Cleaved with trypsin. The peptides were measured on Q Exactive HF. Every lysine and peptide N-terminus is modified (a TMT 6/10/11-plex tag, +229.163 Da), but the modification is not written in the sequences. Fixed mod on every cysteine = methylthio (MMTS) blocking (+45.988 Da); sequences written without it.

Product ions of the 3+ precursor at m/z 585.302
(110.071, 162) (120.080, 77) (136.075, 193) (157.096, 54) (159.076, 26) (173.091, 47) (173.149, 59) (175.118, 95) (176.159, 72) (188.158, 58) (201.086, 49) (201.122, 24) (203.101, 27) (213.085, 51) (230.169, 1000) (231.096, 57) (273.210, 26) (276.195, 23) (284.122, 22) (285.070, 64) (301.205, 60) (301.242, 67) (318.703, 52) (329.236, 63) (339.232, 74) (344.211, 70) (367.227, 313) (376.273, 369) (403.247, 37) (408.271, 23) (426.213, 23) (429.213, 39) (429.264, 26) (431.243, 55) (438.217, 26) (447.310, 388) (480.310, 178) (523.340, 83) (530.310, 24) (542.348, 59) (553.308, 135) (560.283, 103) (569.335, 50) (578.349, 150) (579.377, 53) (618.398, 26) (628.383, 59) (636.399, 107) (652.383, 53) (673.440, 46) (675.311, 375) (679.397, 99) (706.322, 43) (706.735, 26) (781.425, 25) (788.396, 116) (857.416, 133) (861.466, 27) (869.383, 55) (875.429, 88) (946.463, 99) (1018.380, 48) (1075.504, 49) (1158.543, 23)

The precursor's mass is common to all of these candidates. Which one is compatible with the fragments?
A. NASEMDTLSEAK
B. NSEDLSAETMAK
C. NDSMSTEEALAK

NSEDLSAETMAK, labeled B. The counts of b and y ions that match are 3 for A, 12 for B and 3 for C.

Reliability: confident
Explained peaks:
* 376.273 = y1
* 447.310 = y2
* 578.349 = y3
* 679.397 = y4
* 344.211 = b1
* 431.243 = b2
* 560.283 = b3
* 675.311 = b4
* 788.396 = b5
* 875.429 = b6
* 946.463 = b7
* 1075.504 = b8
* 861.466 = y6-18
* 857.416 = b6-18
* 1158.543 = b9-18
* 403.247 = a2
* 230.169 = tag ion